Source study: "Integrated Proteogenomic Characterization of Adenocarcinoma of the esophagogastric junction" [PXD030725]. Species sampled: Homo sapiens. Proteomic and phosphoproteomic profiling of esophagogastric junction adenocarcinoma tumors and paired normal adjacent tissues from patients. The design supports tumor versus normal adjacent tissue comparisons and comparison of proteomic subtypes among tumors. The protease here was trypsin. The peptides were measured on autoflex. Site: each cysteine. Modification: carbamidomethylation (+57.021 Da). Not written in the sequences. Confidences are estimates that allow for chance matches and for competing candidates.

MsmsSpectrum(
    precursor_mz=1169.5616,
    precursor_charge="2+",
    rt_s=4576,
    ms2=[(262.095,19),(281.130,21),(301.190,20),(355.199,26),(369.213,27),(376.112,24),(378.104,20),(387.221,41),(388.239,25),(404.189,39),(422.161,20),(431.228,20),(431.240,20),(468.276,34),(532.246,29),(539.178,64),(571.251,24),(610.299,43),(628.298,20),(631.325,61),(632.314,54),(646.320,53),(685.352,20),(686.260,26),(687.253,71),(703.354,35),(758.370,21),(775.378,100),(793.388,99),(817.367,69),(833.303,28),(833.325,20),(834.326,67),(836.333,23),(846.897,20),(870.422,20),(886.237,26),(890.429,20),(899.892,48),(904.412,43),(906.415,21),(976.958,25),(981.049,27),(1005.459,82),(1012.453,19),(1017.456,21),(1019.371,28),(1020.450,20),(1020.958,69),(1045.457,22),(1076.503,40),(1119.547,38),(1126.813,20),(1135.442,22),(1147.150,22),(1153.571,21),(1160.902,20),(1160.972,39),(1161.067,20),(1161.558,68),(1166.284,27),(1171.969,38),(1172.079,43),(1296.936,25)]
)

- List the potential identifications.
  SVLSVCFPGCLLTSGEAEQQR
Est. probability: 0.99

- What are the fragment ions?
  - b4-H2O, 369.213
- b4, 387.221
- y3, 431.240
- b5-H2O, 468.276
- y5, 631.325
- b6, 646.320
- b7-H2O, 775.378
- b7, 793.388
- y7, 817.367
- y15++, 846.897
- b8, 890.429
- y8, 904.412
- y9, 1005.459
- y19++, 1076.503
- p-NH3++, 1161.067

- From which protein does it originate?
  Guanine nucleotide-binding protein subunit alpha-13 (GNA13, Q14344), residues 9 to 29.